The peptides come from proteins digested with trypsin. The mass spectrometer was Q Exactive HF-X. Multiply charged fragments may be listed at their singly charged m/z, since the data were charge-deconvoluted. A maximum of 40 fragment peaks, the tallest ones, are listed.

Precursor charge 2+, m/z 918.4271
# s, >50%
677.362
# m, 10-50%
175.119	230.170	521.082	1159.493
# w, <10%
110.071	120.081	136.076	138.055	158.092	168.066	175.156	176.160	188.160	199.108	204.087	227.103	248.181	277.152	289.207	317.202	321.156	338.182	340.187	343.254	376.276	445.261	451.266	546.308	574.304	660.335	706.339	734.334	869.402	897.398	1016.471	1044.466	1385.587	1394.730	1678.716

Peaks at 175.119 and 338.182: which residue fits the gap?
The residue matching the gap of 163.063 is tyrosine (Y), residue mass 163.063.

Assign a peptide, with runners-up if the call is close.
[TMT6plex]-SQEC[Carbamidomethyl]YFDPELYR
Assignment confidence: high, 99%

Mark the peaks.
imm(F) = 120.08, imm(Y) = 136.08, y1-NH3 = 158.09, y1 = 175.12, internal PE-CO = 199.11, internal PE = 227.10, intact tag = 230.17, internal LY = 277.15, a1 = 289.21, b1 = 317.20, y2-NH3 = 321.16, y2 = 338.18, internal PEL = 340.19, b2 = 445.26, y3 = 451.27, a3 = 546.31, b3 = 574.30, y5-NH3 = 660.34, y5 = 677.36, a4 = 706.34, b4 = 734.33, a5 = 869.40, b5 = 897.40, a6 = 1016.47, b6 = 1044.47, b7 = 1159.49, b9 = 1385.59

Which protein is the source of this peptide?
Laminin subunit gamma-1 (LAMC1, P11047), residues 348 to 359.

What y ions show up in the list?
y1, y2, y3 and y5.

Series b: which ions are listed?
b1, b2, b3, b4, b5, b6, b7 and b9.